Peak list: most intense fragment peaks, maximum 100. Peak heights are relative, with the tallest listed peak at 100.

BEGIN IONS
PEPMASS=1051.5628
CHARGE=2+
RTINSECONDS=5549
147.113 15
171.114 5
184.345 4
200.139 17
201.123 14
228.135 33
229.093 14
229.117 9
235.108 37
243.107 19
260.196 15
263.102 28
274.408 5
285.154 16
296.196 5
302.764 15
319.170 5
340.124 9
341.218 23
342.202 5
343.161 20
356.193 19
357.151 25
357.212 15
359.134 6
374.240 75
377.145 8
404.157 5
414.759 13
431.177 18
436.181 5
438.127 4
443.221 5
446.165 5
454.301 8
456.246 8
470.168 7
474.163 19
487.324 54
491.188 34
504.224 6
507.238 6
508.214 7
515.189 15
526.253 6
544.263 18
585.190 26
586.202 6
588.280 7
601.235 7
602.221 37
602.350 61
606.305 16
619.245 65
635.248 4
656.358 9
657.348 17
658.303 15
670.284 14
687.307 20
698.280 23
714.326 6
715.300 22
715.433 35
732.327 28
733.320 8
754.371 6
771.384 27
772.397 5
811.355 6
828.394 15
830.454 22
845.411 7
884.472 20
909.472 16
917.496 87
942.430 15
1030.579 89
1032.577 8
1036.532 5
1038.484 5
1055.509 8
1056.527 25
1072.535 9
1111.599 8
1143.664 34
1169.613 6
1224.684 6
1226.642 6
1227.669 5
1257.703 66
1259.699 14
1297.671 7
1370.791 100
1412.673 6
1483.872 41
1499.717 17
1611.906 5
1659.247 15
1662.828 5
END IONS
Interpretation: DFNNQILNIISDIDINIK
Confidence: 99%
Not ruled out: none found
Formula: C93H152N24O31 | Mass error: +2.6 ppm | Intensity explained: 70% | Observed mass: 2101.111 Da
Marked peaks:
m/z 147.113: y(1)
m/z 260.196: y(2)
m/z 374.240: y(3)
m/z 487.324: y(4)
m/z 602.350: y(5)
m/z 715.433: y(6)
m/z 830.454: y(7)
m/z 917.496: y(8)
m/z 1030.579: y(9)
m/z 1143.664: y(10)
m/z 1257.703: y(11)
m/z 1370.791: y(12)
m/z 1483.872: y(13)
m/z 1611.906: y(14)
m/z 263.102: b(2)
m/z 377.145: b(3)
m/z 491.188: b(4)
m/z 619.245: b(5)
m/z 732.327: b(6)
m/z 845.411: b(7)
m/z 1072.535: b(9)
m/z 357.212: y(3)-17
m/z 359.134: b(3)-18
m/z 474.163: b(4)-17
m/z 601.235: b(5)-18
m/z 602.221: b(5)-17
m/z 714.326: b(6)-18
m/z 715.300: b(6)-17
m/z 828.394: b(7)-17
m/z 942.430: b(8)-17
m/z 1055.509: b(9)-17
m/z 235.108: a(2)
m/z 200.139: int(LN-28)
m/z 201.123: int(IS)
m/z 228.135: int(LN)
m/z 229.093: int(NN)
m/z 229.117: int(DI)
m/z 243.107: int(NQ)
m/z 341.218: int(ILN)
m/z 342.202: int(IDI)
m/z 343.161: int(DIN)
m/z 356.193: int(NQI)
m/z 357.151: int(NNQ)
m/z 431.177: int(SDID)
m/z 454.301: int(ILNI)
m/z 456.246: int(IDIN)

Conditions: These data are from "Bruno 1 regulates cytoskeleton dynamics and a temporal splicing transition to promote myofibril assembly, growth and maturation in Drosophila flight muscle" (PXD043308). Sample: Drosophila melanogaster. Conditions of this sample: material: flight muscle. The digest was prepared with trypsin. MS instrument: Q Exactive HF | fragmentation: HCD.